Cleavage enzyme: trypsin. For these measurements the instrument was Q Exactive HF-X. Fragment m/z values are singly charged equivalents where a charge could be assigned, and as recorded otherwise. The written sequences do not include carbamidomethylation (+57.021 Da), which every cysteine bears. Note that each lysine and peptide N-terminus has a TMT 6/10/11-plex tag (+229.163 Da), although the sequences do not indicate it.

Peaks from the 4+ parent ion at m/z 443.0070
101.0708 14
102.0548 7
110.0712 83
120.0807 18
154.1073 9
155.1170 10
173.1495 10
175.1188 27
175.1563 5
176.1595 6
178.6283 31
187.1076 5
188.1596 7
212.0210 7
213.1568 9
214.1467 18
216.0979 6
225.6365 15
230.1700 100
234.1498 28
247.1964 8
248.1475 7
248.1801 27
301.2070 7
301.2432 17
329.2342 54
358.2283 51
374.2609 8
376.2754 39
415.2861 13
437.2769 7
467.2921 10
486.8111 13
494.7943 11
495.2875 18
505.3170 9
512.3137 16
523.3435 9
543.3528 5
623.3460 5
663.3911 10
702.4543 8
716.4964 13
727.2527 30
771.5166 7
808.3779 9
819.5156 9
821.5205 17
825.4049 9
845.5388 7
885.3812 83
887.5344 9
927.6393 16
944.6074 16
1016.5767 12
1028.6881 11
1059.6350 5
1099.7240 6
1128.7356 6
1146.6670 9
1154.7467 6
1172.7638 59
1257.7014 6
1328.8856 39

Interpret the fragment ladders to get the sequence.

The precursor, m/z 443.0070 with charge state 4+, has neutral mass 1767.999 Da.

y series from the C-terminal end, starting value H2O + H+ (19.018):
y1 175.1188: +156.1010 = R
y? 716.4964: +541.3776 = residues left unassigned
y? 845.5388: +129.0424 = E
y? 944.6074: +99.0686 = V
y? 1059.6350: +115.0276 = D
y? 1146.6670: +87.0320 = S
The gap from the last y ion to the whole peptide (MH+) is 622.34, which corresponds to residues left unassigned

b series, N-terminal residue first, counted from a proton (1.007):
b1 358.2283: +357.2210 = Q with the terminal +229.16
b2 495.2875: +137.0592 = H
b3 623.3460: +128.0585 = Q
b5 825.4049: +202.0589 = a gap consistent with A + M, or D + S

Sequence with mass gaps: QHQSDVE(541.3776 Da)R.

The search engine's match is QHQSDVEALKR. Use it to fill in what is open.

- ALK[TMT6plex]: calculated 541.379, observed 541.3776
The whole peptide comes to 1768.000 Da, against 1767.999 measured.

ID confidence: 99%
Interpreted peaks: 101.07: imm(Q) | 102.05: imm(E) | 110.07: imm(H) | 175.12: y1 | 230.17: whole tag | 248.15: b2²⁺ | 358.23: b1 | 467.29: a2 | 495.29: b2 | 623.35: b3 | 716.50: y4 | 808.38: b5-NH3 | 825.40: b5 | 845.54: y5 | 944.61: y6 | 1059.64: y7 | 1146.67: y8 | 1257.70: y9-NH3